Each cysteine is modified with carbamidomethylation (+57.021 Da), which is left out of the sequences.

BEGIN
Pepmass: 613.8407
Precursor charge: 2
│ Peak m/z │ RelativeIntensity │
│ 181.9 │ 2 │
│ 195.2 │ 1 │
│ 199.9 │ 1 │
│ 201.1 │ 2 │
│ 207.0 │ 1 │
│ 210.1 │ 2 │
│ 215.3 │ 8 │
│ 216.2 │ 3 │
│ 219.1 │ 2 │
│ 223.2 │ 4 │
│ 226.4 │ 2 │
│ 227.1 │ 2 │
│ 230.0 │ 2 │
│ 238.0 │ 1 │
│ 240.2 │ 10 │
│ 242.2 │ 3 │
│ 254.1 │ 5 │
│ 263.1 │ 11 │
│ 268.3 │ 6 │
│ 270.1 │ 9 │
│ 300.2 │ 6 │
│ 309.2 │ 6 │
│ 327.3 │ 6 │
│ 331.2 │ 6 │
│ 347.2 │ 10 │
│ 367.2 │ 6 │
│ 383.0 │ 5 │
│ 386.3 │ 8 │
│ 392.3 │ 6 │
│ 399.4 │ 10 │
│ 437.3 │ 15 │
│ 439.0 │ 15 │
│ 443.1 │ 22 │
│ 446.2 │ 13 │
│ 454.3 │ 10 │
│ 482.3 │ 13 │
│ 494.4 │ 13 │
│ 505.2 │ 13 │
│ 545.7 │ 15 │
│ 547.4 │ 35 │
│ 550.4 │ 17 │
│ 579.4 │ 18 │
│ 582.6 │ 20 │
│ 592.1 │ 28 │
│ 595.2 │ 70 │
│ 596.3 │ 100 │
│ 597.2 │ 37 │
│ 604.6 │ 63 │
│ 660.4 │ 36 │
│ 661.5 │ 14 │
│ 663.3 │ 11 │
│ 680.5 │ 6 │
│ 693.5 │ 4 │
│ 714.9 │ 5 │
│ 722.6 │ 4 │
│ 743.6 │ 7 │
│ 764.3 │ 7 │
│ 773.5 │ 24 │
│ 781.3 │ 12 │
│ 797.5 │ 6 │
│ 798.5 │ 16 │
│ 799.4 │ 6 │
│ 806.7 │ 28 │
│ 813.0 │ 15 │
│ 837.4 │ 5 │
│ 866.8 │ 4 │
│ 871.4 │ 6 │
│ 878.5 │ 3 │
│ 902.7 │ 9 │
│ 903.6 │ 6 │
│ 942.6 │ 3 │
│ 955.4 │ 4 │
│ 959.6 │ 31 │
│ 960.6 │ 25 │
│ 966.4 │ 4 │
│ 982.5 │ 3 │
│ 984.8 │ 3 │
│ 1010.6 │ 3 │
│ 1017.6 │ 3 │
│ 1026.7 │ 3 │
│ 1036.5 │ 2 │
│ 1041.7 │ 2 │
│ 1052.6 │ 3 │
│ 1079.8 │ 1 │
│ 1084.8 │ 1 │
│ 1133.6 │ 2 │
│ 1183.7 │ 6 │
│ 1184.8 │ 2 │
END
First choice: (+26.02)-QLGELLTDGVR
How sure: probable
Other possibilities: n/a
Modifications: an acetaldehyde adduct on the N-terminus
Monoisotopic mass: 1225.6667 Da
Error: +0.2 ppm
Matched intensity: 31%
Cleavages seen: 8 of 10
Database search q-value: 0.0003
Protein match: Interferon regulatory factor 2-binding protein 1 (IRF2BP1, Q8IU81)
Position in protein: 329-339
Order not fixed by the main ion series: Q1-L2, G9-V10
Ions assigned:
- 240.2: a2
- 268.3: b2
- 331.2: y3
- 437.3: b4-NH3
- 446.2: y4
- 454.3: b4
- 547.4: y5
- 550.4: b5-NH3
- 604.6: parent-H2O++
- 660.4: y6
- 661.5: y6 isotope
- 680.5: b6
- 773.5: y7
- 878.5: b8-H2O
- 902.7: y8
- 903.6: y8 isotope
- 942.6: y9-NH3
- 959.6: y9
- 1052.6: b10

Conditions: The sample was sourced from Homo sapiens. Sample details: strain: MCF-7; material: cells; extract: immunoprecipitate, in-gel trypsin digest. Enzyme: trypsin. Low-resolution MS/MS; allow 0.5 m/z on fragment masses.